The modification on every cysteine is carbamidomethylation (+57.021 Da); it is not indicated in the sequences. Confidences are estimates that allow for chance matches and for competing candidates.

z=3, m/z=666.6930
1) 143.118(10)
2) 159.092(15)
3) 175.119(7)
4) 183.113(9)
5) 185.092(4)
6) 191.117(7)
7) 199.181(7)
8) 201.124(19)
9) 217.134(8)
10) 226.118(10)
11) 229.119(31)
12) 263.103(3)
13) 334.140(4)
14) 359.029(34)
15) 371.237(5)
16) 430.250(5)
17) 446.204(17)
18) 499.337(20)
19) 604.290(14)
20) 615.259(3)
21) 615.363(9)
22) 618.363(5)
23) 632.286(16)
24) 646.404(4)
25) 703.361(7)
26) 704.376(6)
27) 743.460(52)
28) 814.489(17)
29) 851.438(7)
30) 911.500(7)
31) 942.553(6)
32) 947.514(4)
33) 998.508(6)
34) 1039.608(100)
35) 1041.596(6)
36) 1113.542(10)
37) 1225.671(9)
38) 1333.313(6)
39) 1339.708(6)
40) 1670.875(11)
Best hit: LDVPSFNWPQAPFPVRK (firm)
Mods: none
Monoisotopic mass: 1997.0523 Da
Mass error: +2.4 ppm
Protein match: 4-aminobutyrate aminotransferase (BJF96_g9582, A0A2J8CPC2)
Position in protein: 200-216
Order not shown by the fragments: L1-D2, P4-F6, P14-K17
Identified fragments:
1) 143.118(10) none
2) 159.092(15) imm(W)
3) 175.119(7) none
4) 183.113(9) none
5) 185.092(4) int(PS)
6) 191.117(7) none
7) 199.181(7) none
8) 201.124(19) a2
9) 217.134(8) none
10) 226.118(10) int(PQ)
11) 229.119(31) b2
12) 263.103(3) none
13) 334.140(4) none
14) 359.029(34) none
15) 371.237(5) none
16) 430.250(5) none
17) 446.204(17) int(PSFN)
18) 499.337(20) y4
19) 604.290(14) none
20) 615.259(3) none
21) 615.363(9) none
22) 618.363(5) none
23) 632.286(16) int(PSFNW)
24) 646.404(4) y5
25) 703.361(7) none
26) 704.376(6) none
27) 743.460(52) y6
28) 814.489(17) y7
29) 851.438(7) none
30) 911.500(7) none
31) 942.553(6) y8
32) 947.514(4) none
33) 998.508(6) none
34) 1039.608(100) y9
35) 1041.596(6) none
36) 1113.542(10) none
37) 1225.671(9) y10
38) 1333.313(6) none
39) 1339.708(6) y11
40) 1670.875(11) y14

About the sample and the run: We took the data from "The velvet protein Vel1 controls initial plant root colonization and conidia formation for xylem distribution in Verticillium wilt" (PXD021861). Sample species: Verticillium dahliae JR2. Conditions of this sample: strain: JR2; material: mycelium; medium: potato dextrose medium; time: 72 h growth; extract: GFP-Trap affinity pull-down. Digestion enzyme: trypsin. Mass spectrometer: Q Exactive HF. Multiply charged fragments may be listed at their singly charged m/z, since the data were charge-deconvoluted.